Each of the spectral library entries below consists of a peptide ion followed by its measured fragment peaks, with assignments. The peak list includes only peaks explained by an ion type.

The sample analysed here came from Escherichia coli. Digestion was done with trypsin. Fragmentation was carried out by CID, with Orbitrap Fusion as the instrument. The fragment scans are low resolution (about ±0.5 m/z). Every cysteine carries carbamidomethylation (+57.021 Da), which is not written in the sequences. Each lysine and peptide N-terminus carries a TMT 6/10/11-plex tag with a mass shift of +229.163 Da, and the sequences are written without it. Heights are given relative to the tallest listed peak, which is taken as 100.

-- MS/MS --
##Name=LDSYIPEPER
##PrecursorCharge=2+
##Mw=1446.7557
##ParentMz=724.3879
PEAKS
1. 1047.54=100 = b7
2. 990.43=87 = y8
3. 821.39=85 = b5
4. 458.27=60 = b2
5. 401.27=57 = y3
6. 708.39=38 = b4
7. 627.20=29 = y5
8. 1105.49=23 = y9
9. 715.42=22 = p-H2O++
10. 1273.60=16 = b9
11. 384.17=14 = y3-NH3
12. 991.37=12 = y8 13C
13. 903.39=10 = y7
14. 1019.49=10 = a7
15. 1048.56=10 = b7 13C
16. 343.16=9 = b1
17. 793.41=8 = a5
Conf.: secure

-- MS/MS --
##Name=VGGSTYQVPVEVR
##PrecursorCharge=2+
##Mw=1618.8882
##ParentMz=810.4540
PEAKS
1. 1021.53=100 = b8
2. 1291.59=68 = y12
3. 922.46=64 = b7
4. 1346.66=54 = b11
5. 1292.57=47 = y12 13C
6. 599.31=38 = y5
7. 801.37=27 = p-H2O++
8. 274.08=24 = y2
9. 989.49=17 = y8
10. 1090.51=16 = y9
11. 1022.48=15 = b8 13C
12. 1234.57=12 = y11
13. 1445.71=12 = b12
14. 698.41=11 = y6
15. 1217.59=11 = b10
16. 329.19=11 = b1
17. 794.33=10 = b6
18. 631.24=9 = b5
19. 301.15=9 = a1
20. 826.43=9 = y7
21. 582.22=9 = y5-NH3
22. 1177.48=8 = y10
23. 1347.61=8 = b11 13C
Conf.: secure

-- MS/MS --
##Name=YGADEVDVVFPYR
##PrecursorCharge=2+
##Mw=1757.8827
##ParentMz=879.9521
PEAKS
1. 780.40=100 = y6
2. 979.44=85 = b7
3. 1123.57=51 = y9
4. 636.39=50 = b4
5. 1366.65=28 = y12
6. 1177.57=26 = b9
7. 1078.49=26 = b8
8. 1324.69=24 = b10
9. 765.34=18 = b5
10. 1105.48=13 = y9-H2O
11. 994.52=12 = y8
12. 781.48=12 = y6 13C
13. 1584.71=12 = b12
14. 864.54=12 = b6
15. 582.31=11 = y4
16. 1238.65=11 = y10
17. 418.19=11 = y3-NH3
18. 681.42=9 = y5
19. 870.96=8 = p-H2O++
20. 1309.67=8 = y11
21. 895.54=7 = y7
22. 980.35=7 = b7 13C
23. 393.15=7 = b1
24. 435.29=6 = y3
Conf.: secure

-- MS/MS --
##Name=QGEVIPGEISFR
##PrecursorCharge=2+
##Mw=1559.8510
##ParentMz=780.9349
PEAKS
1. 772.14=100 = p-H2O++
2. 756.45=90 = b5
3. 643.32=67 = b4
4. 805.36=60 = y7
5. 918.42=51 = y8
6. 1203.59=43 = y11
7. 1017.54=36 = y9
8. 544.24=29 = b3
9. 644.44=28 = b4 13C
10. 1039.60=26 = b8
11. 522.25=21 = y4
12. 728.36=16 = a5
13. 1386.64=12 = b11
Conf.: secure